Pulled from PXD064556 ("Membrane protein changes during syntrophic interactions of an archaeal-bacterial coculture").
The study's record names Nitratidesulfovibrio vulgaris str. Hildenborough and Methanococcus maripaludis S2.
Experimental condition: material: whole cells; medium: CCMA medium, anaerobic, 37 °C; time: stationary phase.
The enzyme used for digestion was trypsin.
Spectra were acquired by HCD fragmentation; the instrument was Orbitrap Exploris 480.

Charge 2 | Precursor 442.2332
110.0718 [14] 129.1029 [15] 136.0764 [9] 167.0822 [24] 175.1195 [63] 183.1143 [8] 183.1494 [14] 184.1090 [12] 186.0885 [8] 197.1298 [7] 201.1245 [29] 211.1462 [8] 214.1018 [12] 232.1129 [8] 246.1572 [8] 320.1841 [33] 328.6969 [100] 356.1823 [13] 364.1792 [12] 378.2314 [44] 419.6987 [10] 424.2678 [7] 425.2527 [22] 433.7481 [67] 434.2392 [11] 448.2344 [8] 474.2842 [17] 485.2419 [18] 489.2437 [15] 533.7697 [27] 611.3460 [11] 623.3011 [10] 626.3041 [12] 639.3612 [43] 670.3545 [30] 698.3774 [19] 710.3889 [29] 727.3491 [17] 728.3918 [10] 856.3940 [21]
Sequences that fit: {"GQSHWIR": "99%"}
Calculated monoisotopic mass: 882.4460 Da
Error: +6.6 ppm
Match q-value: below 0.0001
From protein: Iron-sulfur flavoprotein, putative (DVU_2767, Q727T7)
Location: 109-115
Organism: Nitratidesulfovibrio vulgaris
Neutral mass: 882.452 Da
Order taken from the database: G1-Q2, W5-I6
Peak labels:
175.1195,y1
698.3774,y5
474.2842,y3
110.0718,H immonium
611.3460,y4
186.0885,b2
Probable second peptide in the scan: QMPLETHENAR (3+), giving y2 246.1572, y4 489.2437, y5 626.3041, y6 727.3491, y7 856.3940